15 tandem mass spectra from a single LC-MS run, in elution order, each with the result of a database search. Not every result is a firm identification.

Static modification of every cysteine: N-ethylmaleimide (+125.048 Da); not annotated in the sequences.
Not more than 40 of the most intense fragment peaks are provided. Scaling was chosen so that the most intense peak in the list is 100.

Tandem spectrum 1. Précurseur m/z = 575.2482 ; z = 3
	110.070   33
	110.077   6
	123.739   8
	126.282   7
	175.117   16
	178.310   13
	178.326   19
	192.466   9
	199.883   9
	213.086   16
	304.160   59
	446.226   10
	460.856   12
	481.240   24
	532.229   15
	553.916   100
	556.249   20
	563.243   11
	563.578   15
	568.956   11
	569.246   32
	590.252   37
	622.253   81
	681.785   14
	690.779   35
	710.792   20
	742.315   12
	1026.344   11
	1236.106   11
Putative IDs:
1. [+42.0106]-STLHPEM[+15.9949]QGEHDER | 90%
Chemical formula: C69H106N22O28S | Order taken from the database: S1-L3, P5-Q8, G9-E10, H11-D12
Peak assignments:
m/z 110.07: immonium H
m/z 175.12: y_1
m/z 213.09: b_2-H2O
m/z 304.16: y_2
m/z 460.86: y_11^3
m/z 481.24: b_4
m/z 553.92: parent-CH4SO^3
m/z 556.25: y_4
m/z 569.25: parent-H2O^3
m/z 590.25: y_10-CH4SO^2
m/z 622.25: y_10^2
m/z 681.79: y_11-H2O^2
m/z 690.78: y_11^2
m/z 710.79: b_12^2
m/z 742.32: y_6

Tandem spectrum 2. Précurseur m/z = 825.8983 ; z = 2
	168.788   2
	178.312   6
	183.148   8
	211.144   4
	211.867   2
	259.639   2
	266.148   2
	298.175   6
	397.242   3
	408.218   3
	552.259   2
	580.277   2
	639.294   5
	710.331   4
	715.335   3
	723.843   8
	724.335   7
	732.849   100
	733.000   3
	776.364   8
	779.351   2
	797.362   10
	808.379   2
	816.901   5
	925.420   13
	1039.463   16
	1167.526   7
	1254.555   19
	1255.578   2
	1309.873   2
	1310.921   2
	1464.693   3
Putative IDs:
1. VSPLSQNGASASSSSGSK | 99%
Chemical formula: C65H111N21O29 | Order taken from the database: P3-L4, G8-A9, S13-K18
Peak assignments:
m/z 183.15: int(PL-CO)
m/z 211.14: int(PL)
m/z 266.15: b_3-H2O
m/z 298.18: int(SPL)
m/z 397.24: b_4
m/z 552.26: y_6
m/z 639.29: y_7
m/z 710.33: y_8
m/z 723.84: y_16-H2O^2
m/z 724.34: y_16-NH3^2
m/z 732.85: y_16^2
m/z 776.36: y_17^2
m/z 779.35: y_9-H2O
m/z 797.36: y_9
m/z 816.90: parent-H2O^2
m/z 925.42: y_11
m/z 1039.46: y_12
m/z 1167.53: y_13
m/z 1254.56: y_14
m/z 1255.58: b_14-H2O
m/z 1464.69: y_16

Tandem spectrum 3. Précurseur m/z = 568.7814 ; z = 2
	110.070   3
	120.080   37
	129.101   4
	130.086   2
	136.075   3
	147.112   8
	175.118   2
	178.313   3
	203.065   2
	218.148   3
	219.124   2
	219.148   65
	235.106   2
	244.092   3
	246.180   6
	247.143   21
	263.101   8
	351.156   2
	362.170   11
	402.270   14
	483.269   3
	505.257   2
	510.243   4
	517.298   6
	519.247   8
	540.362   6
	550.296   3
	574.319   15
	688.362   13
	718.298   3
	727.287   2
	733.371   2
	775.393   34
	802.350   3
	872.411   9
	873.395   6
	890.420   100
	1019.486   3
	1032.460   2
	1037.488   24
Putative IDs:
1. VFDSNGDGVVK | 99%
Chemical formula: C49H77N13O18 | Order taken from the database: G8-V9
Peak assignments:
m/z 120.08: immonium F
m/z 129.10: y_1-H2O
m/z 130.09: y_1-NH3
m/z 147.11: y_1
m/z 203.07: int(DS)
m/z 219.15: a_2
m/z 235.11: int(FD-CO)
m/z 246.18: y_2
m/z 247.14: b_2
m/z 263.10: int(FD)
m/z 362.17: b_3
m/z 402.27: y_4
m/z 510.24: y_10-H2O^2
m/z 517.30: y_5
m/z 519.25: y_10^2
m/z 574.32: y_6
m/z 688.36: y_7
m/z 775.39: y_8
m/z 872.41: y_9-H2O
m/z 873.40: y_9-NH3
m/z 890.42: y_9
m/z 1019.49: y_10-H2O
m/z 1037.49: y_10

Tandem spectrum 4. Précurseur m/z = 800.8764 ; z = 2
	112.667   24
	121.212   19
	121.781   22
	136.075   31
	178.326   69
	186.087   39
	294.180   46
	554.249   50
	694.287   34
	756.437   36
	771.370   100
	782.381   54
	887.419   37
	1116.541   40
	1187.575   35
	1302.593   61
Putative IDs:
1. ANLGEQTSFVYDEK | 90%
Chemical formula: C70H105N17O26 | Order taken from the database: A1-N2, G4-T7, S8-V10, Y11-K14
Peak assignments:
m/z 136.08: immonium Y
m/z 186.09: b_2
m/z 554.25: y_4
m/z 782.38: y_6-H2O
m/z 887.42: y_7
m/z 1302.59: y_11

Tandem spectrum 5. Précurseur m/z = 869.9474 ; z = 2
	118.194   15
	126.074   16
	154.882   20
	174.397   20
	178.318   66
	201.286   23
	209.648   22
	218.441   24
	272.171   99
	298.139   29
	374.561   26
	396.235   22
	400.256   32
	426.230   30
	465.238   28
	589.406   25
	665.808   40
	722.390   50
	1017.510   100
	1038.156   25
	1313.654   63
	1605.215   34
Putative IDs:
1. KPAEPQAPPNPFFGNK | 60%
2. other | 40%
Peak assignments:
m/z 298.14: int(PAE)
m/z 426.23: b_4
m/z 465.24: y_4
m/z 722.39: b_7
m/z 1017.51: y_9
m/z 1313.65: y_12

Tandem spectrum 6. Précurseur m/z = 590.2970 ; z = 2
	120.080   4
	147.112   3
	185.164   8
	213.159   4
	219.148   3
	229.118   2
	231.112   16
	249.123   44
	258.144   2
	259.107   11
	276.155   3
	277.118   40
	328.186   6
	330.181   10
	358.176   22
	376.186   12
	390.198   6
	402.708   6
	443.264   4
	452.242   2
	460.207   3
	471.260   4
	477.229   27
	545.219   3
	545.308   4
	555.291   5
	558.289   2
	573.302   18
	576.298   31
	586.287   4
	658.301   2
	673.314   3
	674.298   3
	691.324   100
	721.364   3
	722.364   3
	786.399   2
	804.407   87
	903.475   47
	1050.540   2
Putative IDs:
1. EFVIDVSNEK | 99%
Chemical formula: C52H82N12O19 | Order taken from the database: none
Peak assignments:
m/z 120.08: immonium F
m/z 147.11: y_1
m/z 185.16: int(VI-CO)
m/z 213.16: int(VI)
m/z 229.12: int(ID)
m/z 249.12: a_2
m/z 258.14: y_2-H2O
m/z 259.11: b_2-H2O
m/z 276.16: y_2
m/z 277.12: b_2
m/z 328.19: int(VID)
m/z 358.18: b_3-H2O
m/z 376.19: b_3
m/z 390.20: y_3
m/z 402.71: y_7^2
m/z 452.24: y_8^2
m/z 460.21: y_4-NH3
m/z 471.26: b_4-H2O
m/z 477.23: y_4
m/z 558.29: y_5-H2O
m/z 576.30: y_5
m/z 586.29: b_5-H2O
m/z 673.31: y_6-H2O
m/z 674.30: y_6-NH3
m/z 691.32: y_6
m/z 786.40: y_7-H2O
m/z 804.41: y_7
m/z 903.48: y_8
m/z 1050.54: y_9

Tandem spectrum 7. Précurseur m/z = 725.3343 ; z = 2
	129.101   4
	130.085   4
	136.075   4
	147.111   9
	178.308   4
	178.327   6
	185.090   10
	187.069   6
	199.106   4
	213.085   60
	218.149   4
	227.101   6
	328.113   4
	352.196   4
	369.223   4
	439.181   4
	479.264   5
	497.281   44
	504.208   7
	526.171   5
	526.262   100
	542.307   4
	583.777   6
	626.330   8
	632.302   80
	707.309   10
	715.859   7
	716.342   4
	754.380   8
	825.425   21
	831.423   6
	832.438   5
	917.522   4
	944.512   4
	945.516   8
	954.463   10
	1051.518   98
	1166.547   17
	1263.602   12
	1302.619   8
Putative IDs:
1. ADPDPEAQFNFAK | 99%
Chemical formula: C65H92N16O22 | Order taken from the database: A1-D2, N10-F11
Peak assignments:
m/z 129.10: y_1-H2O
m/z 130.09: y_1-NH3
m/z 147.11: y_1
m/z 185.09: int(DP-CO)
m/z 187.07: b_2
m/z 199.11: int(PE-CO)
m/z 213.09: int(DP)
m/z 218.15: y_2
m/z 227.10: int(PE)
m/z 328.11: int(DPD)
m/z 439.18: int(PDPE)
m/z 479.26: y_4
m/z 526.26: y_9^2
m/z 583.78: y_10^2
m/z 626.33: y_5
m/z 632.30: y_11^2
m/z 754.38: y_6
m/z 825.43: y_7
m/z 954.46: y_8
m/z 1051.52: y_9
m/z 1166.55: y_10
m/z 1263.60: y_11

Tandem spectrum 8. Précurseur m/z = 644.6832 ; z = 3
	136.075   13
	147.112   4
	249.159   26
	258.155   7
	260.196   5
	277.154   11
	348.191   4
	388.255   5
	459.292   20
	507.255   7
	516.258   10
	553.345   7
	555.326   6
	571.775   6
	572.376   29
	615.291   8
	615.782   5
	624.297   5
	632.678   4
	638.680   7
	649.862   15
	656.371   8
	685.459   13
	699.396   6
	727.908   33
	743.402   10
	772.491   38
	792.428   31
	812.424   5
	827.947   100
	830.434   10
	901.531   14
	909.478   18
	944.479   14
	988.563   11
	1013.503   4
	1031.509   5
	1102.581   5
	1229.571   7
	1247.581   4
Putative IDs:
1. TRPLSTSSNSESILAQLK | 99%
Chemical formula: C81H142N24O30 | Order taken from the database: T1-R2, P3-S5
Peak assignments:
m/z 147.11: y_1
m/z 258.16: b_2
m/z 260.20: y_2
m/z 388.26: y_3
m/z 459.29: y_4
m/z 507.26: b_10-H2O^2
m/z 516.26: b_10^2
m/z 555.33: b_5
m/z 571.78: b_11-H2O^2
m/z 572.38: y_5
m/z 615.29: b_12-H2O^2
m/z 615.78: b_12-NH3^2
m/z 624.30: b_12^2
m/z 638.68: parent-H2O^3
m/z 656.37: b_6
m/z 685.46: y_6
m/z 743.40: b_7
m/z 772.49: y_7
m/z 812.42: b_8-H2O
m/z 830.43: b_8
m/z 901.53: y_8
m/z 944.48: b_9
m/z 988.56: y_9
m/z 1013.50: b_10-H2O
m/z 1031.51: b_10
m/z 1229.57: b_12-H2O
m/z 1247.58: b_12

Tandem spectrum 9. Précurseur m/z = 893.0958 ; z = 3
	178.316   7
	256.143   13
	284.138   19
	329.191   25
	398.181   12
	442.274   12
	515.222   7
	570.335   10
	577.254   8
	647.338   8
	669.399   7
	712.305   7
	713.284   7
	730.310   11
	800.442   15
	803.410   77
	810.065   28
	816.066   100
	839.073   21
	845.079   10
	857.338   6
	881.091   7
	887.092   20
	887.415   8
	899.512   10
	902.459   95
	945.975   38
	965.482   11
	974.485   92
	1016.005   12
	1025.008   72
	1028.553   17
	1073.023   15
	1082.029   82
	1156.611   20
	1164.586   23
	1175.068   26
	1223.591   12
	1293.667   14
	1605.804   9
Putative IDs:
1. SGSPWNTGSPTPSQHQEVMVQLPGR | 99%
Chemical formula: C114H177N35O38S | Order taken from the database: S1-G2, P4-W5, P10-T11, P12-Q14, P23-R25
Peak assignments:
m/z 256.14: int(PW-CO)
m/z 284.14: int(PW)
m/z 329.19: y_3
m/z 398.18: int(PWN)
m/z 442.27: y_4
m/z 515.22: b_5
m/z 570.34: y_5
m/z 647.34: y_11^2
m/z 669.40: y_6
m/z 712.31: b_7-H2O
m/z 713.28: b_7-NH3
m/z 730.31: b_7
m/z 800.44: y_7
m/z 803.41: y_14^2
m/z 816.07: y_22^3
m/z 845.08: y_23^3
m/z 857.34: b_9-NH3
m/z 887.09: parent-H2O^3
m/z 887.42: parent-NH3^3
m/z 899.51: y_8
m/z 902.46: y_16^2
m/z 945.98: y_17^2
m/z 965.48: y_18-H2O^2
m/z 974.49: y_18^2
m/z 1016.01: y_19-H2O^2
m/z 1025.01: y_19^2
m/z 1028.55: y_9
m/z 1073.02: y_20-H2O^2
m/z 1082.03: y_20^2
m/z 1156.61: y_10
m/z 1293.67: y_11
m/z 1605.80: y_14

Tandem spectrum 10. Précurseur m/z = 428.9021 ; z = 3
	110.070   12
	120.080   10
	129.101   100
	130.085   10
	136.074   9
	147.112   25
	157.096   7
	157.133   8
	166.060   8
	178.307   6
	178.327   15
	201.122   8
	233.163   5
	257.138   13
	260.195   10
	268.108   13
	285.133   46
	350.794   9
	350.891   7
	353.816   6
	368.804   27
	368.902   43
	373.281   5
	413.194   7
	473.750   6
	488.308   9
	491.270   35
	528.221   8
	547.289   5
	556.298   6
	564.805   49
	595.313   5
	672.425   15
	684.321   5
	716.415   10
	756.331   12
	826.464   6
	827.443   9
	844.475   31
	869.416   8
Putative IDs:
1. GVFHQDLDILK | 99%
Chemical formula: C59H93N15O17 | Order taken from the database: G1-V2
Peak assignments:
m/z 110.07: immonium H
m/z 120.08: immonium F
m/z 129.10: a_2
m/z 130.09: y_1-NH3
m/z 147.11: y_1
m/z 157.10: b_2
m/z 257.14: int(FH-CO)
m/z 260.20: y_2
m/z 285.13: int(FH)
m/z 373.28: y_3
m/z 413.19: int(FHQ)
m/z 488.31: y_4
m/z 491.27: y_8^2
m/z 528.22: int(FHQD)
m/z 556.30: y_9-NH3^2
m/z 564.81: y_9^2
m/z 684.32: b_6
m/z 716.42: y_6
m/z 826.46: y_7-H2O
m/z 827.44: y_7-NH3
m/z 844.48: y_7

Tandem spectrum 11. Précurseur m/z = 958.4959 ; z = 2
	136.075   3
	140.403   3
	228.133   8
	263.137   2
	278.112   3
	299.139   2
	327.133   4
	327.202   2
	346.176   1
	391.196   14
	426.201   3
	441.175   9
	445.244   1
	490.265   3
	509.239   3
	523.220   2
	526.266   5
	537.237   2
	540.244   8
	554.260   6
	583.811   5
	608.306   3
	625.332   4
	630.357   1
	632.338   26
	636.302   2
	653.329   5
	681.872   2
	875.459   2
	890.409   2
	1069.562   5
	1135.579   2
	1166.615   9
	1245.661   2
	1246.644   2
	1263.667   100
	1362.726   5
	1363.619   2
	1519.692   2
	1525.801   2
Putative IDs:
1. INYYVPPPNEVAGLNAGK | 90%
Chemical formula: C88H134N22O26 | Order taken from the database: I1-N2, P8-V11, A12-K18
Peak assignments:
m/z 136.08: immonium Y
m/z 228.13: b_2
m/z 263.14: int(YV)
m/z 278.11: int(NY)
m/z 299.14: int(YY-CO)
m/z 327.13: int(YY)
m/z 391.20: b_3
m/z 426.20: int(YYV)
m/z 441.18: int(NYY)
m/z 526.27: a_4
m/z 537.24: b_4-NH3
m/z 540.24: int(NYYV)
m/z 554.26: b_4
m/z 583.81: y_12^2
m/z 608.31: int(PPNEVA)
m/z 625.33: a_5
m/z 630.36: y_7
m/z 632.34: y_13^2
m/z 636.30: b_5-NH3
m/z 653.33: b_5
m/z 681.87: y_14^2
m/z 1069.56: y_11
m/z 1166.62: y_12
m/z 1245.66: y_13-H2O
m/z 1246.64: y_13-NH3
m/z 1263.67: y_13
m/z 1362.73: y_14
m/z 1525.80: y_15

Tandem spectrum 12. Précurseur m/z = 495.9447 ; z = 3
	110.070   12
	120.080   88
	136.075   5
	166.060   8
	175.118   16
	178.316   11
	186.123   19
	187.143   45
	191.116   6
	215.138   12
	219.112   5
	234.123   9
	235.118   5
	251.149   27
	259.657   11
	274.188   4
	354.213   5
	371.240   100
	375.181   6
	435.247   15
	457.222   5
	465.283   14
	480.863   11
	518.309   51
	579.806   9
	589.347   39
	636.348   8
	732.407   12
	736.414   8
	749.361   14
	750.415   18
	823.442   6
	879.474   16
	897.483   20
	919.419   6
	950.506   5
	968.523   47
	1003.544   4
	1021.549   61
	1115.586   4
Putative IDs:
1. TLIHPTSFAFPVR | 99%
Chemical formula: C71H108N18O17 | Order taken from the database: T1-L2, P5-T6
Peak assignments:
m/z 110.07: immonium H
m/z 120.08: immonium F
m/z 175.12: y_1
m/z 186.12: y_3^2
m/z 187.14: a_2
m/z 191.12: int(FA-CO)
m/z 215.14: b_2
m/z 219.11: int(FA)
m/z 235.12: int(HP)
m/z 251.15: int(IH)
m/z 259.66: y_4^2
m/z 274.19: y_2
m/z 354.21: y_3-NH3
m/z 371.24: y_3
m/z 465.28: b_4
m/z 518.31: y_4
m/z 579.81: y_10^2
m/z 589.35: y_5
m/z 636.35: y_11^2
m/z 732.41: b_7-H2O
m/z 736.41: y_6
m/z 750.42: b_7
m/z 823.44: y_7
m/z 879.47: b_8-H2O
m/z 897.48: b_8
m/z 950.51: b_9-H2O
m/z 968.52: b_9
m/z 1003.54: y_9-H2O
m/z 1021.55: y_9
m/z 1115.59: b_10

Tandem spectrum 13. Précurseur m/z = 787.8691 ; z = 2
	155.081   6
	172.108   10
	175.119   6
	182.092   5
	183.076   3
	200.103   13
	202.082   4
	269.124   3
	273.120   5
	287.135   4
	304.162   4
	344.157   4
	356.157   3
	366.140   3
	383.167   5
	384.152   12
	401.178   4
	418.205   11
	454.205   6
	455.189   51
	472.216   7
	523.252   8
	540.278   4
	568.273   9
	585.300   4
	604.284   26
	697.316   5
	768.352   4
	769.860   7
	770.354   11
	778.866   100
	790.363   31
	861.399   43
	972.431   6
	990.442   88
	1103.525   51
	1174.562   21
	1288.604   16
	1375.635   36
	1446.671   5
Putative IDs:
1. QASNAIEAWWNER | 99%
Chemical formula: C69H99N21O22 | Order taken from the database: none
Peak assignments:
m/z 172.11: a_2
m/z 175.12: y_1
m/z 182.09: b_2-H2O
m/z 183.08: b_2-NH3
m/z 200.10: b_2
m/z 202.08: int(SN)
m/z 269.12: b_3-H2O
m/z 273.12: int(ASN)
m/z 287.14: b_3
m/z 304.16: y_2
m/z 344.16: int(ASNA)
m/z 383.17: b_4-H2O
m/z 384.15: b_4-NH3
m/z 401.18: b_4
m/z 418.21: y_3
m/z 454.21: b_5-H2O
m/z 455.19: b_5-NH3
m/z 472.22: b_5
m/z 568.27: b_6-NH3
m/z 585.30: b_6
m/z 604.28: y_4
m/z 697.32: b_7-NH3
m/z 768.35: b_8-NH3
m/z 778.87: parent-H2O^2
m/z 790.36: y_5
m/z 861.40: y_6
m/z 972.43: y_7-H2O
m/z 990.44: y_7
m/z 1103.53: y_8
m/z 1174.56: y_9
m/z 1288.60: y_10
m/z 1375.64: y_11
m/z 1446.67: y_12

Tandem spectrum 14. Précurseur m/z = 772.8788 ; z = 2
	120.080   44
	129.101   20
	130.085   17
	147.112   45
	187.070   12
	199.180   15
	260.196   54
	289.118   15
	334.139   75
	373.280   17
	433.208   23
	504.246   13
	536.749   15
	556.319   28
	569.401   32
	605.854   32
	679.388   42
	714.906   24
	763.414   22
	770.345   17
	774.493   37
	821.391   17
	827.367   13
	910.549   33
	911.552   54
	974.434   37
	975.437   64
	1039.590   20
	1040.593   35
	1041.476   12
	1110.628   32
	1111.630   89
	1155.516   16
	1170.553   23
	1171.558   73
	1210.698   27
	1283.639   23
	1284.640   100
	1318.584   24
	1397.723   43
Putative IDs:
1. ILYNGYWFSPER | 90%
Chemical formula: C75H101N17O19 | Order taken from the database: G5-Y6, W7-R12
Peak assignments:
m/z 120.08: immonium F
m/z 199.18: a_2
m/z 821.39: y_6
m/z 1041.48: y_8
m/z 1155.52: y_9
m/z 1318.58: y_10

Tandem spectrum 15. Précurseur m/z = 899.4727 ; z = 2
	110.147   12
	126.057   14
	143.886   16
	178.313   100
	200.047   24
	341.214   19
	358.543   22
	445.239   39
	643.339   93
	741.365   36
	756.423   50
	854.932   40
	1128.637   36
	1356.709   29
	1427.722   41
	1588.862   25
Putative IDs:
1. GLVTACSATLLPTPNSK | 90%
Chemical formula: C78H132N20O26S | Order taken from the database: G1-T4, A5-C6, S7-L10, P12-T13, P14-K17
Peak assignments:
m/z 445.24: y_4
m/z 643.34: y_6
m/z 756.42: y_7
m/z 1128.64: y_11
m/z 1427.72: y_13

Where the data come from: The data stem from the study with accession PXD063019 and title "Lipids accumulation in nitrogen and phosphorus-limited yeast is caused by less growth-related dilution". The study covers Yarrowia lipolytica and Rhodotorula toruloides. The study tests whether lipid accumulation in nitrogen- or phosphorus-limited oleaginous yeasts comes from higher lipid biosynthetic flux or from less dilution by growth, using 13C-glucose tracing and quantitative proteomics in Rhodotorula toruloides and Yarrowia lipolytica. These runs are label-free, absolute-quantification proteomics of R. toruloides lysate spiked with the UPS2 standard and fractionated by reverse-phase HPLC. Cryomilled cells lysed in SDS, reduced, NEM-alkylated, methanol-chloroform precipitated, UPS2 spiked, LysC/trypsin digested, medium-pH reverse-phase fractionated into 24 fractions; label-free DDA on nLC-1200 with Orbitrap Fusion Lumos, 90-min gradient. Recorded for this sample: strain: IFO0880; material: cells; method: label-free data-dependent acquisition, Orbitrap Fusion Lumos. Enzymatic digestion was performed using trypsin. Peptides were fragmented with HCD.